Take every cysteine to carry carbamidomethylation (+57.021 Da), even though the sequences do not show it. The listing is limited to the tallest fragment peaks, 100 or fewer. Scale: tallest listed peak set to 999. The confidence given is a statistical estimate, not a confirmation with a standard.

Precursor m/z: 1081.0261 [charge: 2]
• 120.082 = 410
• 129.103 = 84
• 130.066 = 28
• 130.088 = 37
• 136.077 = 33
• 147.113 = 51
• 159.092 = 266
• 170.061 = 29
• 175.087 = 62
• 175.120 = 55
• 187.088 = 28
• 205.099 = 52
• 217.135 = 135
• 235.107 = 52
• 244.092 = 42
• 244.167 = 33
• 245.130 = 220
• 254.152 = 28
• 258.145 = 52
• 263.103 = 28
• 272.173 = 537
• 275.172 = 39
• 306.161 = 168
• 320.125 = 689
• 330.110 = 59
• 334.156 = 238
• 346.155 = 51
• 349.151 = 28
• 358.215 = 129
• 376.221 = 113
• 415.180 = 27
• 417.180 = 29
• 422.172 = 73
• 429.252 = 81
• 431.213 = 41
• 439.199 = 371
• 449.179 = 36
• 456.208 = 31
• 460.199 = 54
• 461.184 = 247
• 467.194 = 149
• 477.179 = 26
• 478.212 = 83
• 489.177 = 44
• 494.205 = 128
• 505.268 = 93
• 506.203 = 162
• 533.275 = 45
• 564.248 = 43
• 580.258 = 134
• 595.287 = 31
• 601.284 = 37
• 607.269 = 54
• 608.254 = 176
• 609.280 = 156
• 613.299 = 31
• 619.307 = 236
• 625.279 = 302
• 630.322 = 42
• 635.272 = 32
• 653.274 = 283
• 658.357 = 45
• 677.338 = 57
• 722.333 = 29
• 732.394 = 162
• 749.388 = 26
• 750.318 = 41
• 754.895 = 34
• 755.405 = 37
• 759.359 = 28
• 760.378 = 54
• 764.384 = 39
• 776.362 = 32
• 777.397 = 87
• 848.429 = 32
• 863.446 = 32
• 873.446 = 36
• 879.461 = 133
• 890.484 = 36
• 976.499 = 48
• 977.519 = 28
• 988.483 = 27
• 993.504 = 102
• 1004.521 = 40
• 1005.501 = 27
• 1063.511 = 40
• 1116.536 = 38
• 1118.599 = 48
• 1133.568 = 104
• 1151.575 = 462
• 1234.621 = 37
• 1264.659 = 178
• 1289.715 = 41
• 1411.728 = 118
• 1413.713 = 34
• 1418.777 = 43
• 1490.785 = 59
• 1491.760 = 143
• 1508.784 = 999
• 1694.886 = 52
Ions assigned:
  120.08 imm F
  129.10 y1-H2O+
  130.09 y1-NH3+
  147.11 y1+
  159.09 imm W
  187.09 b2-H2O+
  205.10 b2+
  217.14 internal-PF-CO
  235.11 internal-DF-CO
  244.09 internal-NE
  245.13 internal-PF
  258.15 y2-NH3+
  263.10 internal-DF
  275.17 y2+
  306.16 internal-FW-CO
  320.13 b3+
  334.16 internal-FW
  349.15 internal-SNF
  358.22 internal-PFI
  376.22 y3+
  429.25 internal-PFIA
  431.21 internal-FWP
  439.20 a4+
  449.18 b4-H2O+
  467.19 b4+
  505.27 y4+
  506.20 internal-GDFW
  619.31 y5+
  625.28 a5+
  653.27 b5+
  732.39 y6+
  754.90 y13++
  879.46 y7+
  993.50 y8+
  1063.51 b9-H2O+
  1133.57 y10-H2O+
  1151.58 y10+
  1264.66 y11+
  1411.73 y12+
  1491.76 y13-NH3+
  1508.78 y13+
Call: FGDFWPFIASNFLNETQK
Confidence in the match: 0.99
PTMs: none
Chemical formula: C104H141N23O28
Intensity explained: 67%
Stretches of unproven order: F1-G2, A9-S10

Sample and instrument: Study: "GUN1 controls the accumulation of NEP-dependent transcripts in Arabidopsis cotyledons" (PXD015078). This one is from Arabidopsis thaliana. Sample details: strain: Col-0; genotype: wild type; material: seedlings (cotyledons); treatment: none (no lincomycin); time: 6 days after sowing; extract: soluble protein fraction. The sample was digested using trypsin. Instrument for these spectra: Q Exactive.